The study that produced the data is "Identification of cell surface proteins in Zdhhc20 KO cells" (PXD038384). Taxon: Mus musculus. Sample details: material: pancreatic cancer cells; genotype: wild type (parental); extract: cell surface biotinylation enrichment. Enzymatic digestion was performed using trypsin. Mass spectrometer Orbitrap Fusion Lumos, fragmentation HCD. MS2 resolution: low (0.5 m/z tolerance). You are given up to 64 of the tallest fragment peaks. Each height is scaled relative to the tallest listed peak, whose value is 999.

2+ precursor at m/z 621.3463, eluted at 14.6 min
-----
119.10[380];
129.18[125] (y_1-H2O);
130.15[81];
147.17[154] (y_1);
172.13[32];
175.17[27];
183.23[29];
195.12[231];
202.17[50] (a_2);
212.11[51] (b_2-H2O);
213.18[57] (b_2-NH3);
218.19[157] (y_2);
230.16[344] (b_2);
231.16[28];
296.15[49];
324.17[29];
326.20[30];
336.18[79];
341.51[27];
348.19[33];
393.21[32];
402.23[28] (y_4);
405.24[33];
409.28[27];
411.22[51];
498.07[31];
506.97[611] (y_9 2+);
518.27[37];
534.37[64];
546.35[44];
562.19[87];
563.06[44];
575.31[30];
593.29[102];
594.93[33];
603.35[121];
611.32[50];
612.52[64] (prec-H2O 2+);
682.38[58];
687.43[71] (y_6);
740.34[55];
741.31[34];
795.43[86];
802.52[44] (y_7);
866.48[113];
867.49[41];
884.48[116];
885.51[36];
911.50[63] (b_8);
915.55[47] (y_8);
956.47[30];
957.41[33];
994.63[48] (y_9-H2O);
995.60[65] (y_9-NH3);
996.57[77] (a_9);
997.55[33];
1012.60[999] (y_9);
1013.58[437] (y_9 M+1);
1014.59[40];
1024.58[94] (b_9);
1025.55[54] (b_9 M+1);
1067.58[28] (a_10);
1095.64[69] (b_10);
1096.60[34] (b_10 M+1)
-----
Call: TQPLDREAIAK (high, 99%)
Formula: C53H92N16O18
Share of listed intensity explained: 60%
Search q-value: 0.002
From protein: Cadherin-1 (Cdh1, P09803)
Residues: 219-229
Observed mass: 1240.678 Da
Stretches of unproven order: T1-Q2, R6-E7